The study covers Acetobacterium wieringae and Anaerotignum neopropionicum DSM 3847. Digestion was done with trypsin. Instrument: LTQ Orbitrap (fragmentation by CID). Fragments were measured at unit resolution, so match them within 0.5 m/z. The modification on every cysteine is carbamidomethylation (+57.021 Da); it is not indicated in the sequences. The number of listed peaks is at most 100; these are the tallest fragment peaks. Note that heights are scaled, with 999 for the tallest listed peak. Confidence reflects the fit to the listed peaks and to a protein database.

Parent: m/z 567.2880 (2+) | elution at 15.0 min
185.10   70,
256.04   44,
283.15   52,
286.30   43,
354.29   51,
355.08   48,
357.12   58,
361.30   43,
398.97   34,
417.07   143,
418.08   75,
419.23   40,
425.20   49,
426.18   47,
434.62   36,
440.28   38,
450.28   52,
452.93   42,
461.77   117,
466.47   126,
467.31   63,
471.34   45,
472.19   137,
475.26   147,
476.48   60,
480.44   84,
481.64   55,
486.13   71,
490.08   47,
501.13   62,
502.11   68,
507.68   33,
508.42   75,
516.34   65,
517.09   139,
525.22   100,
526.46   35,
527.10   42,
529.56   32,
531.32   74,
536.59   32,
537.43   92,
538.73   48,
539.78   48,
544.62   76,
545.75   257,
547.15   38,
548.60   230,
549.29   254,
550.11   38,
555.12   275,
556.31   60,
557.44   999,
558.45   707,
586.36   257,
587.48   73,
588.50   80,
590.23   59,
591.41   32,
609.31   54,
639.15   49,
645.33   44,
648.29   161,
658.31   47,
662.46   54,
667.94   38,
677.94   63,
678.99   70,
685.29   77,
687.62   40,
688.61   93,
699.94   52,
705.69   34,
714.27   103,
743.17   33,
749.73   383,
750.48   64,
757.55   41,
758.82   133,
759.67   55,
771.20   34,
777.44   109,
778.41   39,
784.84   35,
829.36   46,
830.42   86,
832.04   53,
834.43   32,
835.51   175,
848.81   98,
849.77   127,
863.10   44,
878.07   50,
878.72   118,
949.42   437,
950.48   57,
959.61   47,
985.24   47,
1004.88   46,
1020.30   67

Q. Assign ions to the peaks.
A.
mz,ion
549.29,y5
648.29,y6
777.44,y7
949.42,y9
475.26,y9++
185.10,b2
357.12,b4
531.32,y5-H2O
466.47,y9-H2O++
550.11,y5 iso1
778.41,y7 iso1
950.48,y9 iso1

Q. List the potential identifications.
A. {"IAATEVDAESK": "99%"}

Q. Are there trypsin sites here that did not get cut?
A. No, none.

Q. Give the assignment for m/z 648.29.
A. Ion: y6. m/z: 648.29. Corresponds to the last 6 residues (VDAESK), charge 1+.